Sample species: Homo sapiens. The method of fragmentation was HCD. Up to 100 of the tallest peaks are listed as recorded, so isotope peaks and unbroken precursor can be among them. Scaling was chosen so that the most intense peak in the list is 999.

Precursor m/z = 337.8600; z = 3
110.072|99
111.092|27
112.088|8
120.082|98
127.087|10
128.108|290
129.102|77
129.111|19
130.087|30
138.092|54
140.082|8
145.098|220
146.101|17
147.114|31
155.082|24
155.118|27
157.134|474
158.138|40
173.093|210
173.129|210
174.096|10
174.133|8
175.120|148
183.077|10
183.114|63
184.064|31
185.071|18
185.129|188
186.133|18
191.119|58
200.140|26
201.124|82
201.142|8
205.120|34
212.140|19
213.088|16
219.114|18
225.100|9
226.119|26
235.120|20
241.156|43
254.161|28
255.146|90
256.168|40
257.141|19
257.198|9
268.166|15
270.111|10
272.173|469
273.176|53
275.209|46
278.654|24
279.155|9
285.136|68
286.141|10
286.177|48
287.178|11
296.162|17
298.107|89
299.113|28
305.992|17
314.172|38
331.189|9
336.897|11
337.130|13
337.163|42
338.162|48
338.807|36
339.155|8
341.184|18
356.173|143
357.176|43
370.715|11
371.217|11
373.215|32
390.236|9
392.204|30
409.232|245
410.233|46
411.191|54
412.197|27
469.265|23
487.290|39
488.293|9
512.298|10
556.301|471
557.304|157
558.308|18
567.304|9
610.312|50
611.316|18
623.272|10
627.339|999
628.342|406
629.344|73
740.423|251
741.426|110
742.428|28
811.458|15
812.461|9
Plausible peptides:
#1 VTAIAFHPR, probability 90%
Molecular formula: C47H74N14O11
Theoretical neutral mass: 1010.5661 Da
Mass error: -7.9 ppm
Matched intensity: 76%
Bond coverage: 6 of 8
Measured neutral mass: 1010.558 Da
Residues the ladder does not order: V1-T2, A3-I4
Ions assigned: 175.120 is y1 | 272.173 is y2 | 409.232 is y3 | 205.120 is y3 2+ | 556.301 is y4 | 278.654 is y4 2+ | 627.339 is y5 | 314.172 is y5 2+ | 811.458 is y7 | 201.124 is b2 | 254.161 is y2-H2O | 255.146 is y2-NH3 | 392.204 is y3-NH3 | 610.312 is y5-NH3 | 183.114 is b2-H2O | 173.129 is a2 | 145.098 is int TA-CO | 155.082 is int TA-H2O | 157.134 is int AI-CO | 173.093 is int TA | 185.129 is int AI | 191.119 is int AF-CO | 219.114 is int AF | 235.120 is int HP | 256.168 is int AIA | 257.141 is int FH-CO | 268.166 is int TAI-H2O | 285.136 is int FH | 286.177 is int TAI | 356.173 is int AFH | 110.072 is imm H | 112.088 is imm R-NH3 | 120.082 is imm F | 146.101 is int TA-CO 13C | 158.138 is int AI-CO 13C | 174.096 is int TA 13C | 174.133 is a2 13C | 186.133 is int AI 13C | 273.176 is y2 13C | 279.155 is y4 2+ 13C | 286.141 is int FH 13C | 287.178 is int TAI 13C | 357.176 is int AFH 13C | 410.233 is y3 13C | 557.304 is y4 13C | 558.308 is y4 13C2 | 611.316 is y5-NH3 13C | 628.342 is y5 13C | 629.344 is y5 13C2 | 812.461 is y7 13C